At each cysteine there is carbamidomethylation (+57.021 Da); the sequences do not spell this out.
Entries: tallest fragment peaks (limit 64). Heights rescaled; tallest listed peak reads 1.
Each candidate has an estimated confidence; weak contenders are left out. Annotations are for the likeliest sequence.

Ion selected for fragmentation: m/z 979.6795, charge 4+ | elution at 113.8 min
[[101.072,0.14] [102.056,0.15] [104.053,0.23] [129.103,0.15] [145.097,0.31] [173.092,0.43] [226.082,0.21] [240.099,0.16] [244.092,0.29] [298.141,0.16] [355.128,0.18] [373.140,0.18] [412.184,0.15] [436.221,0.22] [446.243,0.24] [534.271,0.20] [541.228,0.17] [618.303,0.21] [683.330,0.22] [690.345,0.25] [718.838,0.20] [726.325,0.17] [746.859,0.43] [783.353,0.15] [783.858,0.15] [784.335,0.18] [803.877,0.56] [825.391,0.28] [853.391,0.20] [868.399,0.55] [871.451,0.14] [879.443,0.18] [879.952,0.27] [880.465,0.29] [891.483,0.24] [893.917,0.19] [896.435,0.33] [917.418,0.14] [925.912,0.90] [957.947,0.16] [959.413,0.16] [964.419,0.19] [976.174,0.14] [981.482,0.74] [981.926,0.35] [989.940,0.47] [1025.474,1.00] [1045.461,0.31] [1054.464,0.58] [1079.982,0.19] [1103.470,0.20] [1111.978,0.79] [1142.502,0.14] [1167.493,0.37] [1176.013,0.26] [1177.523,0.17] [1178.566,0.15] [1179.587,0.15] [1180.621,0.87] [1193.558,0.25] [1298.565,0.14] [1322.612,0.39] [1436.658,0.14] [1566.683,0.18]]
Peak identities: {"y4": 436.221, "y8": 891.483, "y8 2+": 446.243, "y12 2+": 618.303, "y15 2+ +GAE": 746.859, "y16 2+ +N": 803.877, "y17 2+ +E": 868.399, "y18 2+ +D": 925.912, "y19 2+ +Q": 989.940, "y20 2+ +E": 1054.464, "y21 2+ +D": 1111.978, "y22 2+ +Q": 1176.013, "y22 3+": 784.335, "y27 3+": 964.419, "b2 +TA": 173.092, "b7": 726.325, "b8 +V": 825.391, "b9 +A": 896.435, "b10 +E": 1025.474, "b12 +PA": 1193.558, "b13 +E": 1322.612, "b14 +N": 1436.658, "b14 2+": 718.838, "b15 2+ +E": 783.353, "y1-H2O": 129.103, "y18-CH4SO 2+": 893.917, "y19-CH4SO 2+": 957.947, "y20-H2O 2+": 1045.461, "y21-CH4SO 2+": 1079.982, "y21-NH3 2+": 1103.470, "y22-NH3 2+": 1167.493, "a2": 145.097, "int EN-H2O": 226.082, "int EN": 244.092, "int AEP": 298.141, "int PAEN": 412.184, "int PHVAE": 534.271, "int PAENE": 541.228, "immonium Q": 101.072, "immonium E": 102.056, "immonium M": 104.053, "b15 2+ isotope": 783.858}
Proposed peptides:
- TAMSTPHVAEPAENEQDEQDENGAEASADLRADAM(ox)AK	99%
Molecular formula: C156H247N47O67S2; Calculated monoisotopic mass: 3914.6807 Da; Precursor error: +2.1 ppm; Backbone bonds with an ion: 19 of 36; Source protein: Moesin (MSN, P26038); Order taken from the database: T1-A2, M3-H7, P11-A12, G23-E25, A26-D29, L30-D33, A34-K37

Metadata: The material is from Homo sapiens. The sample: material: cell line; strain: SKOV3IP1. The enzyme used for digestion was trypsin. Fragmentation by HCD.